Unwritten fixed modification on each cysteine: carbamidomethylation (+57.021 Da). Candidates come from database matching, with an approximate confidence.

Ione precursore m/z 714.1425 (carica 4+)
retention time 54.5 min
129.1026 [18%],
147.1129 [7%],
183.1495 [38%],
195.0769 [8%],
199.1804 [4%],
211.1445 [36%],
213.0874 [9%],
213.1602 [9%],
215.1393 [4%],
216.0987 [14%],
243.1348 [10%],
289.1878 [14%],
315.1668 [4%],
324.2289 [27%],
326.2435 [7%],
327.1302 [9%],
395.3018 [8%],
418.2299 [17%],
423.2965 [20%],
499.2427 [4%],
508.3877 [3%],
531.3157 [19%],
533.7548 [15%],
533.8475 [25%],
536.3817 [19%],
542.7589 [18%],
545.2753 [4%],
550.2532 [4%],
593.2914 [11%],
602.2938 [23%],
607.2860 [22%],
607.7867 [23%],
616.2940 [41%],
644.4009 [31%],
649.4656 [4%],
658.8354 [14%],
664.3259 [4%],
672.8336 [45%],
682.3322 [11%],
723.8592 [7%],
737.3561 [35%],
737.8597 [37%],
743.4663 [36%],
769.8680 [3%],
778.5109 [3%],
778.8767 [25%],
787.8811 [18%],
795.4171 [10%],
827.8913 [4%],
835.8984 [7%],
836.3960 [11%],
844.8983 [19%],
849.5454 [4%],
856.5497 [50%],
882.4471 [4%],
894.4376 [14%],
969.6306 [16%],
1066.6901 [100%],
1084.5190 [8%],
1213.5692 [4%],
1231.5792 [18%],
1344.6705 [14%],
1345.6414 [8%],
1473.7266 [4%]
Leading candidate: KAVMDHISDSFLETNVPLLVLIEAAK 99%
PTMs: none | Chemical formula: C129H213N31O39S | Monoisotopic mass: 2852.5358 Da | Mass error: +1.8 ppm | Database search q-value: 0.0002 | From protein: Catenin alpha-2 (CTNNA2, P26232) | Protein positions: 382-407 | Neutral mass: 2852.541 Da
Peaks accounted for: 147.1129 [y1]; 289.1878 [y3]; 418.2299 [y4]; 531.3157 [y5]; 644.4009 [y6]; 743.4663 [y7]; 856.5497 [y8]; 969.6306 [y9]; 1066.6901 [y10]; 533.8475 [y10^2]; 545.2753 [b5]; 682.3322 [b6]; 795.4171 [b7]; 882.4471 [b8]; 499.2427 [b9^2]; 1084.5190 [b10]; 542.7589 [b10^2]; 1231.5792 [b11]; 616.2940 [b11^2]; 1344.6705 [b12]; 672.8336 [b12^2]; 737.3561 [b13^2]; 787.8811 [b14^2]; 844.8983 [b15^2]; 894.4376 [b16^2]; 129.1026 [y1-18]; 664.3259 [b6-18]; 533.7548 [b10-18^2]; 1213.5692 [b11-18]; 607.2860 [b11-18^2]; 607.7867 [b11-17^2]; 778.8767 [b14-18^2]; 835.8984 [b15-18^2]; 836.3960 [b15-17^2]; 183.1495 [PL-28 internal]; 211.1445 [PL internal]; 213.1602 [LV internal]; 215.1393 [LE-28 internal]; 216.0987 [TN internal]; 243.1348 [LE internal]; 315.1668 [TNV internal]; 324.2289 [PLL internal]; 326.2435 [LLV internal]; 423.2965 [VPLL internal]; 536.3817 [PLLVL internal]; 649.4656 [PLLVLI internal]; 737.8597 [b13^2 isotope]

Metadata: Sampled organism(s): Homo sapiens. Experimental condition: material: lens fiber cells; extract: urea-insoluble fraction. Proteins were proteolysed with trypsin. The instrument was Q Exactive, and the fragmentation method was HCD.